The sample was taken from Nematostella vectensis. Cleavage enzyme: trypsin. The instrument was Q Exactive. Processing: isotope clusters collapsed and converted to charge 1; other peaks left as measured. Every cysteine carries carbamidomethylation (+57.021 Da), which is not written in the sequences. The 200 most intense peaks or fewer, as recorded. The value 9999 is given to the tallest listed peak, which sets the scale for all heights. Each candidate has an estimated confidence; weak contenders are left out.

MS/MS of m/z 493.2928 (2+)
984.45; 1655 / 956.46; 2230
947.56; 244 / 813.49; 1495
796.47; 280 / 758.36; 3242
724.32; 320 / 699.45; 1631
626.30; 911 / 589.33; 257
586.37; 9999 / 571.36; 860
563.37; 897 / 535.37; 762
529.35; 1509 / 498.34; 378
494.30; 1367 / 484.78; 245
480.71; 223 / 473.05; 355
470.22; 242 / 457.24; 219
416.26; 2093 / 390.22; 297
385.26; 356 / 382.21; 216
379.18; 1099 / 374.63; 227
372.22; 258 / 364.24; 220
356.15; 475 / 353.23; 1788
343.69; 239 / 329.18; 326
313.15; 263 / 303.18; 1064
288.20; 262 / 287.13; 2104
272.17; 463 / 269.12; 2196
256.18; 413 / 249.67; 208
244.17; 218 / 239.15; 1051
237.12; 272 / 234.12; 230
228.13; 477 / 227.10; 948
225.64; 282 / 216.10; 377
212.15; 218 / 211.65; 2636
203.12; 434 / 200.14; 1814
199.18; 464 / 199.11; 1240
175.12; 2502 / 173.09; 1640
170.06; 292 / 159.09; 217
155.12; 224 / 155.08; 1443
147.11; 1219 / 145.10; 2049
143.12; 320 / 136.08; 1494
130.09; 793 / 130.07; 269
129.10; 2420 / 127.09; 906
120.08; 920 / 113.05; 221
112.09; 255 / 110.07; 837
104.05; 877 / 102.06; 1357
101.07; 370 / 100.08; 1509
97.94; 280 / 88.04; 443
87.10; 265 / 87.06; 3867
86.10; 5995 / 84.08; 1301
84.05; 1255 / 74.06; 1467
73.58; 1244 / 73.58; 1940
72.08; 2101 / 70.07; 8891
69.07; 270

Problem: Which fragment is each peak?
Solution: 175.12 -> y1+ +R; 303.18 -> y2+ +Q; 416.26 -> y3+ +I; 529.35 -> y4+ +L; 586.37 -> y5+ +G; 699.45 -> y6+ +L; 813.49 -> y7+ +N; 173.09 -> b2+ +AT; 287.13 -> b3+ +N; 457.24 -> b5+ +LG; 796.47 -> y7-NH3+; 155.08 -> b2-H2O+; 269.12 -> b3-H2O+; 382.21 -> b4-H2O+; 145.10 -> a2+; 484.78 -> parent-NH3++; 329.18 -> internal TNL; 74.06 -> immonium T; 84.05 -> immonium Q-NH3; 86.10 -> immonium L/I; 87.06 -> immonium N; 101.07 -> immonium Q; 112.09 -> immonium R-NH3; 87.10 -> immonium L/I isotope

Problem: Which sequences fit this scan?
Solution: ATNLGLIQR
Confidence: 99%

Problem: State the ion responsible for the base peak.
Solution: The signal at m/z 586.37 is annotated y5+: the last 5 residues (GLIQR), charge 1+.